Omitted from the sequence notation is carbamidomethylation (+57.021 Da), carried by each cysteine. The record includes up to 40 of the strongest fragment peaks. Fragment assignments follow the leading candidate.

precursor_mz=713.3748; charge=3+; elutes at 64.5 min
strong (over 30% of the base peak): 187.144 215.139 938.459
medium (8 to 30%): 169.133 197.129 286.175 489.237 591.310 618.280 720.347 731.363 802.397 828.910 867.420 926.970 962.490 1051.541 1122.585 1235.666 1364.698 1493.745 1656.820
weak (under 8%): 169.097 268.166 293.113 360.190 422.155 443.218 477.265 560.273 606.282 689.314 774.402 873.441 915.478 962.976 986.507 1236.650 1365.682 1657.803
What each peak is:
477.265	y4+
591.310	y5+
720.347	y6+
867.420	y7+
938.459	y8+
1051.541	y9+
1122.585	y10+
1235.666	y11+
1364.698	y12+
1493.745	y13+
1656.820	y14+
828.910	y14++
926.970	y16++
962.490	y17++
215.139	b2+
286.175	b3+
774.402	b7+
197.129	b2-H2O+
268.166	b3-H2O+
187.144	a2+
169.097	internal AP
293.113	internal YE
360.190	internal PVY
422.155	internal YEE
489.237	internal PVYE
618.280	internal PVYEE
731.363	internal PVYEEL
Suggested sequence: TLAPVYEELALAFENSKDK, almost certain, 99%
Chemical formula: C97H152N22O32 | Monoisotopic mass: 2137.0943 Da | Error: +3.9 ppm | Precursor neutral mass: 2137.103 Da

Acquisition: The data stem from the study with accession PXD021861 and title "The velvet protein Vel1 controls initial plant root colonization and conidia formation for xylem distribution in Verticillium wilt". Sample from Verticillium dahliae JR2. Recorded for this sample: strain: JR2; material: vegetative mycelium; medium: potato dextrose medium; time: 72 h growth; extract: GFP-Trap affinity pull-down eluate. Enzyme: trypsin. Spectra from Q Exactive HF, fragmentation method HCD.